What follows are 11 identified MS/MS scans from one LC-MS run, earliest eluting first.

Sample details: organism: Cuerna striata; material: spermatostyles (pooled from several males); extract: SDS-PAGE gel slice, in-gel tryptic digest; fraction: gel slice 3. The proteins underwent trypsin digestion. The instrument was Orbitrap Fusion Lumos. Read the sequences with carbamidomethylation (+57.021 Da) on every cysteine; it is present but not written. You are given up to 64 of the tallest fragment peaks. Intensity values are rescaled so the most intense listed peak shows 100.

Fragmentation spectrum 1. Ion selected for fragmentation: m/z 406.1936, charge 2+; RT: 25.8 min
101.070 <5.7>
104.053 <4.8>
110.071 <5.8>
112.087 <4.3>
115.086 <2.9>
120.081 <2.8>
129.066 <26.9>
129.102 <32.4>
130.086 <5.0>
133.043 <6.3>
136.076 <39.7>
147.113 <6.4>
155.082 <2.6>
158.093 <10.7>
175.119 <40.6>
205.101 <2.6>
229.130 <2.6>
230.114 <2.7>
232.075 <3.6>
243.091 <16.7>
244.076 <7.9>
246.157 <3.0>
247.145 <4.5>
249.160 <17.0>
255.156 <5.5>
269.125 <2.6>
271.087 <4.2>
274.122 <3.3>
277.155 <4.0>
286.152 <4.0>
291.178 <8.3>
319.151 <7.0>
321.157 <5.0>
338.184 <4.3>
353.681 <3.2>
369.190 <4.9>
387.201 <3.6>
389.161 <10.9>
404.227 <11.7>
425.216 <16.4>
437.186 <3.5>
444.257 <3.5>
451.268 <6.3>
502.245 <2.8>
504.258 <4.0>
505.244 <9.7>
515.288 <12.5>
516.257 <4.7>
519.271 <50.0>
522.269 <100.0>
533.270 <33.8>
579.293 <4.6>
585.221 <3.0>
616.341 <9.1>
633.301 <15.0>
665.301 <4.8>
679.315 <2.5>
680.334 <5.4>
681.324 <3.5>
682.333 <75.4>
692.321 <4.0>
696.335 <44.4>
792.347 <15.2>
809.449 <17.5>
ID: MTAM[+15.9949]SVR - strong
Cleavages seen: 3 of 6 | Measured neutral mass: 810.373 Da | Residues whose order the peaks leave open: A3-V6
Labelled peaks: y1 (175.12); y5 (579.29); y6 (680.33); y1-NH3 (158.09); y4-CH4SO (444.26); y6-CH4SO (616.34); a2 (205.10); M immonium (104.05); R-NH3 immonium (112.09)

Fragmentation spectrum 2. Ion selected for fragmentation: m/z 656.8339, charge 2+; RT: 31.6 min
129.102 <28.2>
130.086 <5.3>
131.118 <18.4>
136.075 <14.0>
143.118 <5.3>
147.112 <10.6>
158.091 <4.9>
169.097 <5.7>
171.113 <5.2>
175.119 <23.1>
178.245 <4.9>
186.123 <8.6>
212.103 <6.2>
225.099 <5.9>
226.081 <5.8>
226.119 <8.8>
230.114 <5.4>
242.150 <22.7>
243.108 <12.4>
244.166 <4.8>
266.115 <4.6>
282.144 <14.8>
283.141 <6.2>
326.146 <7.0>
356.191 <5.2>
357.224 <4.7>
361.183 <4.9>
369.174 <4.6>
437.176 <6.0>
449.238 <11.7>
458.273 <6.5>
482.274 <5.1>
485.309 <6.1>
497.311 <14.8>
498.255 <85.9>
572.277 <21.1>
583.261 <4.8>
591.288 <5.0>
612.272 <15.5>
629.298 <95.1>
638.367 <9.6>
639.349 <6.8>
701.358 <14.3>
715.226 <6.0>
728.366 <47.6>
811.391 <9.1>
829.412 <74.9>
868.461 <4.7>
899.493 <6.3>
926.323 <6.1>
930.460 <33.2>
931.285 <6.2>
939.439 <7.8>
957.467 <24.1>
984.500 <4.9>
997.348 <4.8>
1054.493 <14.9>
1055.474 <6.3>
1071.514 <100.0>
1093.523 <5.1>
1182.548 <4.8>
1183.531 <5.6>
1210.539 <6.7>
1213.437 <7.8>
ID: LQNQTVGPNGER - very strong
Cleavages seen: 8 of 11 | From protein: Mitochondrial glutamate carrier 2 (g.40905, A0A1B6G8Z8) | Measured neutral mass: 1311.653 Da | Residues whose order the peaks leave open: L1-Q2, P8-N9, G10-E11
Labelled peaks: y1 (175.12); y3 (361.18); y5 (572.28); y6 (629.30); y7 (728.37); y8 (829.41); y9 (957.47); y10 (1071.51); b2 (242.15); b3 (356.19); y1-NH3 (158.09); y6-NH3 (612.27); y10-NH3 (1054.49); y11-NH3 (1182.55); y11-H2O^2+ (591.29); PN internal (212.10); QT internal (230.11); QN internal (243.11); GPNG internal (326.15)

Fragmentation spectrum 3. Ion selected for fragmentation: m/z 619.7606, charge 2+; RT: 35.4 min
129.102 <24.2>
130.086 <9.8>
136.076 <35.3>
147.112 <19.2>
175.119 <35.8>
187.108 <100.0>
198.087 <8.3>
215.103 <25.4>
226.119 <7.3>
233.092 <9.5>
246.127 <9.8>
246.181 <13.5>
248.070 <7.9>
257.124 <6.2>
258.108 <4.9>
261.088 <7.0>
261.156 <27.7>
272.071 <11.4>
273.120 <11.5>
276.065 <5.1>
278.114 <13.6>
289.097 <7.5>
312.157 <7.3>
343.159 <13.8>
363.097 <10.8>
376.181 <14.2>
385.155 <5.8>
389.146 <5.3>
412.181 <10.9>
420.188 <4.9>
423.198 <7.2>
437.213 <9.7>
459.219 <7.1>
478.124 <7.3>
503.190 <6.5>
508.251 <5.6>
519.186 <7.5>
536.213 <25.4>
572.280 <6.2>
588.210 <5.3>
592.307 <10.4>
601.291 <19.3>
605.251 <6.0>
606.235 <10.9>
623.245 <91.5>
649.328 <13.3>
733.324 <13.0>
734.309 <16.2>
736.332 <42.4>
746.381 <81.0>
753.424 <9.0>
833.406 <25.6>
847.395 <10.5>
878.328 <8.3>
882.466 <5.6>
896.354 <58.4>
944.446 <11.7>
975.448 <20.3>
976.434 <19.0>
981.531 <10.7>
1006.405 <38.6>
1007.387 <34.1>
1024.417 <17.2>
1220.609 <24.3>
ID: DVQCISCDNK - very strong
Cleavages seen: 8 of 9 | From protein: DUF4795 domain-containing protein (g.27943, A0A1B6ENX7) | Measured neutral mass: 1237.507 Da | Residues whose order the peaks leave open: D1-V2
Labelled peaks: y1 (147.11); y2 (261.16); y3 (376.18); y4 (536.21); y5 (623.25); y6 (736.33); y7 (896.35); y8 (1024.42); b2 (215.10); b3 (343.16); b4 (503.19); y1-H2O (129.10); y1-NH3 (130.09); y4-NH3 (519.19); y8-H2O (1006.41); y8-NH3 (1007.39); a2 (187.11); SC internal (248.07); CD internal (276.07); QC internal (289.10); SCD internal (363.10)

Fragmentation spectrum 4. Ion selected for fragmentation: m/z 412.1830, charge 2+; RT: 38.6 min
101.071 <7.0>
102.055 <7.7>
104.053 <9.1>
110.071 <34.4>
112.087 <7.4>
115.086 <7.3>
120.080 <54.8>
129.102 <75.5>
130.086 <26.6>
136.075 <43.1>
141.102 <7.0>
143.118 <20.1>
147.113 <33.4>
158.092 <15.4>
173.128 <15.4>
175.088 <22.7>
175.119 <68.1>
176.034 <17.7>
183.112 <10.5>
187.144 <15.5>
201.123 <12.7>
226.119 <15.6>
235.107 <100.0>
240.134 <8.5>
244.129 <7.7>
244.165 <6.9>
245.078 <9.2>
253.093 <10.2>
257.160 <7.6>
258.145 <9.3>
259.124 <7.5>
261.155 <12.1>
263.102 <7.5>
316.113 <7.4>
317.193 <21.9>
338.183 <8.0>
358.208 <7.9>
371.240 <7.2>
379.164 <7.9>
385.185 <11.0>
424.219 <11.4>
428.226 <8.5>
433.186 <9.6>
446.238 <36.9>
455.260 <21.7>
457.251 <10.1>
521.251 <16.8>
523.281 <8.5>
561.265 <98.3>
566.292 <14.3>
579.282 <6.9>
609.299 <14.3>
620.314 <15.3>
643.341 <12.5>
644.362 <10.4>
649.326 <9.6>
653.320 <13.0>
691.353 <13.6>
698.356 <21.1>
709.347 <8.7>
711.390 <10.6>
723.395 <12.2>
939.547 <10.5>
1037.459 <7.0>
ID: DFDEAAR - very strong
Cleavages seen: 4 of 6 | From protein: Succinate--CoA ligase [ADP-forming] subunit beta, mitochondrial (g.22201, A0A1B6FSU6) | Measured neutral mass: 822.351 Da | Residues whose order the peaks leave open: D1-F2
Labelled peaks: y1 (175.12); y3 (317.19); y4 (446.24); y5 (561.27); b2 (263.10); y1-NH3 (158.09); y4-H2O (428.23); a2 (235.11); DEA internal (316.11); E immonium (102.06); R-NH3 immonium (112.09); F immonium (120.08)

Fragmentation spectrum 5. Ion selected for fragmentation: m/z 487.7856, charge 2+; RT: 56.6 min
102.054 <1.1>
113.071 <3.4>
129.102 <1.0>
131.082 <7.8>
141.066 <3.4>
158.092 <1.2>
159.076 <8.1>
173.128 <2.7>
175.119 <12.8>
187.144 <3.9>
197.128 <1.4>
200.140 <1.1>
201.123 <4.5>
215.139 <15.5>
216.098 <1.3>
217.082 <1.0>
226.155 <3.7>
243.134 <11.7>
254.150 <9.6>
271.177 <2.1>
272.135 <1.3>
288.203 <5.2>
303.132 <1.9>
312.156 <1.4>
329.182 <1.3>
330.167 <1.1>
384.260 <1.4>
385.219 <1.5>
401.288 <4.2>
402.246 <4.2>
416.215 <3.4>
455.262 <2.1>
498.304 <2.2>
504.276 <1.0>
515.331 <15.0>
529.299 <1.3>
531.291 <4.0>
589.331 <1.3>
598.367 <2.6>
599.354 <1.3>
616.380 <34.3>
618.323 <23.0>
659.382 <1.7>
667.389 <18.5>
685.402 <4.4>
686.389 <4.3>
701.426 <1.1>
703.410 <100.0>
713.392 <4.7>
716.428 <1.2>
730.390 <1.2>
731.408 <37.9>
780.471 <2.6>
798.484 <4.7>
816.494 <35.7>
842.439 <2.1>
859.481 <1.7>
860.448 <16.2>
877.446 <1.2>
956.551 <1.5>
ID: GTLSTNLIR - very strong
Cleavages seen: 7 of 8 | Measured neutral mass: 973.557 Da | Residues whose order the peaks leave open: G1-T2
Labelled peaks: y1 (175.12); y2 (288.20); y3 (401.29); y4 (515.33); y5 (616.38); y6 (703.41); y7 (816.49); b2 (159.08); y1-NH3 (158.09); y2-NH3 (271.18); y3-NH3 (384.26); y4-NH3 (498.30); y5-H2O (598.37); y5-NH3 (599.35); y6-H2O (685.40); y6-NH3 (686.39); y7-H2O (798.48); b2-H2O (141.07); b3-H2O (254.15); a2 (131.08); LS-CO internal (173.13); TL-CO internal (187.14); TL-H2O internal (197.13); LS internal (201.12); TL internal (215.14); TN internal (216.10); STN internal (303.13); TNL internal (329.18); LSTN internal (416.22)
Likely co-fragmented peptide: IEISELNR (2+, m/z 487.27): b2 (243.13); y3 (402.25); y4 (531.29); y5 (618.32); y6 (731.41); y7 (860.45)

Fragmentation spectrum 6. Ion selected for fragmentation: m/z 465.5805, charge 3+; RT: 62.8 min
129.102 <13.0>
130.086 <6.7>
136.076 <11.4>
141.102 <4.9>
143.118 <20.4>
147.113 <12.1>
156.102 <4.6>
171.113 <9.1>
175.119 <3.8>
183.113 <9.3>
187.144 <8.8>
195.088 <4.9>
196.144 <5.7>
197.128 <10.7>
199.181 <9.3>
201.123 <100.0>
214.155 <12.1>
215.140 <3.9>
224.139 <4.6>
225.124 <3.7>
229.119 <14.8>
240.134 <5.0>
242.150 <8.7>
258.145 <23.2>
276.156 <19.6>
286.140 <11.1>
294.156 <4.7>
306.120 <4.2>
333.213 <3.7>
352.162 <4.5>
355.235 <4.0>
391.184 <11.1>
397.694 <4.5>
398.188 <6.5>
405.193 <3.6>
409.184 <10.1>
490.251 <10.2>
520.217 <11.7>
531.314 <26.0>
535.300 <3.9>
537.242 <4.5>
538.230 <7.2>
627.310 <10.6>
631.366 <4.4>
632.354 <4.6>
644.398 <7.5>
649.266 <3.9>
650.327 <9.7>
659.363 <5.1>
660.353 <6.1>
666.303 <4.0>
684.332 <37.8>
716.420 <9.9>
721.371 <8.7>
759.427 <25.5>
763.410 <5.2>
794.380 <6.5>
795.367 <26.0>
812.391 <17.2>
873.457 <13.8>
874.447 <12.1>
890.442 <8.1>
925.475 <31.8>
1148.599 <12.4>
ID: DLQLLQGHVDEK - very strong
Cleavages seen: 9 of 11 | From protein: Enoyl reductase (ER) domain-containing protein (g.21253, A0A1B6H1I6) | Measured neutral mass: 1393.720 Da | Residues whose order the peaks leave open: D1-L2, Q3-L4
Labelled peaks: y1 (147.11); y2 (276.16); y3 (391.18); y4 (490.25); y5 (627.31); y6 (684.33); y7 (812.39); y8 (925.48); b2 (229.12); y1-H2O (129.10); y1-NH3 (130.09); y2-H2O (258.15); y7-H2O (794.38); y7-NH3 (795.37); y7-H2O^2+ (397.69); y7-NH3^2+ (398.19); y10-H2O (1148.60); a2 (201.12); GH internal (195.09); LQ-CO internal (214.16); LQ internal (242.15); GHV internal (294.16); HVD internal (352.16); LQL internal (355.24); GHVD internal (409.18)
Likely co-fragmented peptide: GLDLPTSVK (2+, m/z 465.27): b2 (171.11); b3 (286.14); y3 (333.21); y5 (531.31); y6 (644.40); y7 (759.43)

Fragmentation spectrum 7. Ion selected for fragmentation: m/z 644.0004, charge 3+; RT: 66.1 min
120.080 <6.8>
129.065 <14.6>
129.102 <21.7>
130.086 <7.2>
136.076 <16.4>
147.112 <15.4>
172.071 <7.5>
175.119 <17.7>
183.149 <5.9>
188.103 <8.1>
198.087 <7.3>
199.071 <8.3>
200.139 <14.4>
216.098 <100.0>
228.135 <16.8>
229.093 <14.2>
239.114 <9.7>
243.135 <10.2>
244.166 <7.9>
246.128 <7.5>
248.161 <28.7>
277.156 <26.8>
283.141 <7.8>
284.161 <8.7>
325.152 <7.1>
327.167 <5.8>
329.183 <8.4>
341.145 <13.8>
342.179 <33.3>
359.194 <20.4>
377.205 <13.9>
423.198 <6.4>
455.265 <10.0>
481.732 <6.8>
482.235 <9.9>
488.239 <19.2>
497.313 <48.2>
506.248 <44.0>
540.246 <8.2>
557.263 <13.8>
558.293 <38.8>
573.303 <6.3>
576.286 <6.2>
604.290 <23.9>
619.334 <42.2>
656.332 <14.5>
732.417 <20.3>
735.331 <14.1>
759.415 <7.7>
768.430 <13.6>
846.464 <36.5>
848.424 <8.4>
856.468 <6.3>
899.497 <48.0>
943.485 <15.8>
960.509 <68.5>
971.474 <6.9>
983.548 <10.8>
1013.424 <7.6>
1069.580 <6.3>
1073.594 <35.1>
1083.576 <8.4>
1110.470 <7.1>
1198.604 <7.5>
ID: THVEHMLNLSPLPNAEK - strong
Cleavages seen: 8 of 16 | From protein: Uncharacterized protein (g.16568, A0A1B6FXV3) | Measured neutral mass: 1928.979 Da | Residues whose order the peaks leave open: T1-H2, V3-H5, L9-S10, P11-L12, P13-E16
Labelled peaks: y1 (147.11); y5 (558.29); y7 (768.43); y15^2+ (846.46); b2 (239.11); b5 (604.29); b6 (735.33); b7 (848.42); b8^2+ (481.73); y1-H2O (129.10); y1-NH3 (130.09); y3-H2O (329.18)
Likely co-fragmented peptide: TNINNLIEETK (2+, m/z 644.84): b2 (216.10); y2 (248.16); y3 (377.21); y4 (506.25); y5 (619.33); y6 (732.42); y8 (960.51); y9 (1073.59)

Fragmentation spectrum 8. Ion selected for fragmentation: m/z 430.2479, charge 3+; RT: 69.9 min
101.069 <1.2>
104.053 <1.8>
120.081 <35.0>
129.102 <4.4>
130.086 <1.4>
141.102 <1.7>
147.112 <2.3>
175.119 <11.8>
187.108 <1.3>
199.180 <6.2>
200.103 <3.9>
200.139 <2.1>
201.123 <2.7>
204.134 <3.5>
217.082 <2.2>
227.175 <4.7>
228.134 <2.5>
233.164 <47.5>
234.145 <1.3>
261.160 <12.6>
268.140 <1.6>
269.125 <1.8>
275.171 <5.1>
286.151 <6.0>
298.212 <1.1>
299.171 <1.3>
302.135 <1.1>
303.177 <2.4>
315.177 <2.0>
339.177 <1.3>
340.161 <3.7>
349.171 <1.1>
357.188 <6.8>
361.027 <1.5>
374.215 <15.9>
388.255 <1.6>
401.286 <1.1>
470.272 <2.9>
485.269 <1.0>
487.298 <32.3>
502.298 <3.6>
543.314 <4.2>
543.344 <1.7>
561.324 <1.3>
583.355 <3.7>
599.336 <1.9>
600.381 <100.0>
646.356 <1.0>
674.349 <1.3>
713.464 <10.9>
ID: KLSVDMINLAGK - strong
Cleavages seen: 7 of 11 | Measured neutral mass: 1287.722 Da | Residues whose order the peaks leave open: K1-D5
Labelled peaks: y1 (147.11); y2 (204.13); y3 (275.17); y4 (388.26); y5 (502.30); b5 (543.31); b6 (674.35); y1-H2O (129.10); y1-NH3 (130.09); y2-NH3 (187.11); y5-NH3 (485.27); a6 (646.36); M immonium (104.05)
Likely co-fragmented peptide: FILLAQR (2+, m/z 430.77): y1 (175.12); b2 (261.16); y2 (303.18); y3 (374.22); y4 (487.30); y5 (600.38); y6 (713.46)

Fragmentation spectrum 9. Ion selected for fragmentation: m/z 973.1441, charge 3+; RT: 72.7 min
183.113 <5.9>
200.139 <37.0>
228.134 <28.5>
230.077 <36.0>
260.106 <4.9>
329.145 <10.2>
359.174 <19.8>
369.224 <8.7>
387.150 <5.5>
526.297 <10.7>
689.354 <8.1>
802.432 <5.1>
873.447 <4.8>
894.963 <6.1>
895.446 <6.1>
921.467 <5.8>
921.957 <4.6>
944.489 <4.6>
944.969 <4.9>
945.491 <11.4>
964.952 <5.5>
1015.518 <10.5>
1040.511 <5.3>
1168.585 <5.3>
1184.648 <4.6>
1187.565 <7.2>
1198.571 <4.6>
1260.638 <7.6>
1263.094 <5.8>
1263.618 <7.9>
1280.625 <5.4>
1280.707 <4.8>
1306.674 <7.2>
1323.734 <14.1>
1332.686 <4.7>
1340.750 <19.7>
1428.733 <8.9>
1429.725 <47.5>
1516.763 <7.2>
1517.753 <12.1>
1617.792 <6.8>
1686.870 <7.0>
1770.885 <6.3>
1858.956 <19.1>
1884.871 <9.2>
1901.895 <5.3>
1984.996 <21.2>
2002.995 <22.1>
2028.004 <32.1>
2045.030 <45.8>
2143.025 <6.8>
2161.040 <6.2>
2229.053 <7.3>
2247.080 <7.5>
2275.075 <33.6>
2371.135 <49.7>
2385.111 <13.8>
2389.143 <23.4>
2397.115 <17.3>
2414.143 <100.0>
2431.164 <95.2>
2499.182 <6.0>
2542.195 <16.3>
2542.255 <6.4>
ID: NLMQPSSDWATSMQPPSPPRPSRPPR - strong
Cleavages seen: 9 of 25 | From protein: Uncharacterized protein (g.33576, A0A1B6GL70) | Measured neutral mass: 2916.410 Da | Residues whose order the peaks leave open: N1-L2, P5-S6, S7-D8, A10-T11, S12-Q14, P15-R23, P24-R26
Labelled peaks: y3 (369.22); y12 (1340.75); y15 (1686.87); y17 (1858.96); y18 (2045.03); y20 (2247.08); y22 (2431.16); b2 (228.13); b3 (359.17); y12-NH3 (1323.73); y16-NH3 (1770.89); y17-NH3^2+ (921.47); y18-NH3 (2028.00); y19-NH3 (2143.03); y20-H2O (2229.05); y22-NH3 (2414.14); y23-NH3 (2542.26); a2 (200.14); MQ internal (260.11); PSSD internal (387.15)

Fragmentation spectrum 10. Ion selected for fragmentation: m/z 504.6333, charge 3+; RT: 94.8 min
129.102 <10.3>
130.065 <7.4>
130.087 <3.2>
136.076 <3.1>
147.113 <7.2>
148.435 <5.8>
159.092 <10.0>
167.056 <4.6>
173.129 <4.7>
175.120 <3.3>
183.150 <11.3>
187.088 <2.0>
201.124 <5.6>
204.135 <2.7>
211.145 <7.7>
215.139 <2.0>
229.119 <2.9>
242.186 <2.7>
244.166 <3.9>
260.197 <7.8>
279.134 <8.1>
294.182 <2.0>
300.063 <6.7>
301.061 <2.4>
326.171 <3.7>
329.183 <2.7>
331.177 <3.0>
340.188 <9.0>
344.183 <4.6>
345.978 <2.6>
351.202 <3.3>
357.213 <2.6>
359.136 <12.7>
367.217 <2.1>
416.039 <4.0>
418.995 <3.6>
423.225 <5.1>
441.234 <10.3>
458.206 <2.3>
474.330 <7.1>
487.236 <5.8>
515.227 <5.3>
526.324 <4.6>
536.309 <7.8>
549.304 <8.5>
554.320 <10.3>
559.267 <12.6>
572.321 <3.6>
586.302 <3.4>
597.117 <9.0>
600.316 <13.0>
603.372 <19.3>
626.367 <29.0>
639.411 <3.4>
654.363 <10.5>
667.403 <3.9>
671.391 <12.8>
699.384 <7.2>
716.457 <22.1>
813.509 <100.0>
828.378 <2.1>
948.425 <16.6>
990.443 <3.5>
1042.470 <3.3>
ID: LKDGWVPLETLLK - very strong
Cleavages seen: 9 of 12 | From protein: HTH La-type RNA-binding domain-containing protein (g.31847, A0A1B6G0Z5) | Measured neutral mass: 1510.878 Da | Residues whose order the peaks leave open: L1-K2, G4-W5, T10-L11
Labelled peaks: y1 (147.11); y2 (260.20); y4 (474.33); y5 (603.37); y6 (716.46); y7 (813.51); b2 (242.19); b3 (357.21); b5 (600.32); b6 (699.38); y1-H2O (129.10); y1-NH3 (130.09); b3-NH3 (340.19); a5 (572.32); a6 (671.39); PL-CO internal (183.15); PL internal (211.15); TL internal (215.14); LET-H2O internal (326.17); LET internal (344.18); DGW internal (359.14); PLET internal (441.23); DGWV internal (458.21); PLETL internal (554.32); PLETLL internal (667.40); W immonium (159.09)

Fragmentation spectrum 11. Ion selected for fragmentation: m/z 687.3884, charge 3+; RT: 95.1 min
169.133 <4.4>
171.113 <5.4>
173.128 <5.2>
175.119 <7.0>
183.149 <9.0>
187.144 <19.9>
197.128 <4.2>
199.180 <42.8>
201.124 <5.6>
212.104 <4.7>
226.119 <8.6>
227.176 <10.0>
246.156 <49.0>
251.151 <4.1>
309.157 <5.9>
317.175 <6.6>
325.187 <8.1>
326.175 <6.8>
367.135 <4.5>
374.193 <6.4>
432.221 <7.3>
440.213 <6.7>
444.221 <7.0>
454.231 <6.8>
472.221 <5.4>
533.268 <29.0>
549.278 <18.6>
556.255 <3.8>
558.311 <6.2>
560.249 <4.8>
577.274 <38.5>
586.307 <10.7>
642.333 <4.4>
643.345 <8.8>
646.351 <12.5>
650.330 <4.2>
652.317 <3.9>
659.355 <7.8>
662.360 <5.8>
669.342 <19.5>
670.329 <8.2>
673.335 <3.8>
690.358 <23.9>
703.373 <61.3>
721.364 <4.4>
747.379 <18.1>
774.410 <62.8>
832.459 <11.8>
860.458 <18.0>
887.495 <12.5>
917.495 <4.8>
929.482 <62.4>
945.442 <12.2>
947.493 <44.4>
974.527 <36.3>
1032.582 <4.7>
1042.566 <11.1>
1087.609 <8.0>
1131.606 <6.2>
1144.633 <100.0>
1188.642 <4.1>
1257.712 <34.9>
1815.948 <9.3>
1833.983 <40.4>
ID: IIPIDNHIGISIAGLTADAR - very strong
Cleavages seen: 13 of 19 | From protein: Proteasome subunit alpha type (g.19049, A0A1B6EYY3) | Measured neutral mass: 2059.143 Da | Residues whose order the peaks leave open: P3-H7, A17-D18
Labelled peaks: y1 (175.12); y2 (246.16); y4 (432.22); y5 (533.27); y6 (646.35); y7 (703.37); y8 (774.41); y9 (887.50); y10 (974.53); y11 (1087.61); y12 (1144.63); y13 (1257.71); y18 (1833.98); y18^2+ (917.50); b2 (227.18); y17-NH3^2+ (860.46); a2 (199.18); IG internal (171.11); IS-CO internal (173.13); IS internal (201.12); HI internal (251.15); DNH internal (367.14); PIDN internal (440.21); PIDNH internal (577.27); PIDNHI internal (690.36)